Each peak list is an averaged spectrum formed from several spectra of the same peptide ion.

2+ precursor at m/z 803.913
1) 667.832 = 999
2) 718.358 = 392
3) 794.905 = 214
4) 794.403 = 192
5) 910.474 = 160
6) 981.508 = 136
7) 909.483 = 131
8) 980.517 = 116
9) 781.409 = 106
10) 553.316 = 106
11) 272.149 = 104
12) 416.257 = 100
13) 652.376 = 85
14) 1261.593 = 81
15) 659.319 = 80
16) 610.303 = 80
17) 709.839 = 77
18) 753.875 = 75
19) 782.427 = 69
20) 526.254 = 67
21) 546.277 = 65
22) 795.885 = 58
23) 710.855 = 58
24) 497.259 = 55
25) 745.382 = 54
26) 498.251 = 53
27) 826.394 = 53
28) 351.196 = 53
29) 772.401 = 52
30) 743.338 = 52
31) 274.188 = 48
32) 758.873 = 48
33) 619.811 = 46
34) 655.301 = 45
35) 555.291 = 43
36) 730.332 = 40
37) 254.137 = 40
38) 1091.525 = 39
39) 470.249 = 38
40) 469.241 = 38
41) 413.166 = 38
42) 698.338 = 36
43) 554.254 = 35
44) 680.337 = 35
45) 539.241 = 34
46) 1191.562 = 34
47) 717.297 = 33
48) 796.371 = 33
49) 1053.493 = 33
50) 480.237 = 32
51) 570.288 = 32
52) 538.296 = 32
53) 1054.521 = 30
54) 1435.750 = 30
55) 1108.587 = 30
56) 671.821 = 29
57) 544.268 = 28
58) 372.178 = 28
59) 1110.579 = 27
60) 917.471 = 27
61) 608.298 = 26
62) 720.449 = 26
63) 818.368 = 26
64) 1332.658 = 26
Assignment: VATPEQAQ(deam)EVHAAVR (prob. 90%) or VATPEQ(deam)AQEVHAAVR (prob. 10%)
Formula: C68H111N21O24
Calculated mass: 1605.8111 Da
Cleavages seen: 9 of 14
Stretches of unproven order: V1-P4, V14-R15
Fragment matches for the leading candidate: [(274.188, "y2"), (416.257, "y4"), (553.316, "y5"), (652.376, "y6"), (781.409, "y7"), (910.474, "y8"), (981.508, "y9"), (555.291, "y10^2"), (619.811, "y11^2"), (498.251, "b5"), (826.394, "b8"), (1054.521, "b10"), (1191.562, "b11"), (1091.525, "y10-H2O"), (546.277, "y10-H2O^2"), (659.319, "y12-H2O^2"), (709.839, "y13-H2O^2"), (745.382, "y14-H2O^2"), (351.196, "b4-H2O"), (480.237, "b5-H2O"), (608.298, "b6-H2O"), (680.337, "b7-NH3"), (794.905, "precursor-H2O^2")]

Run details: The sample was obtained from Zea mays. Fragmentation was carried out by CID.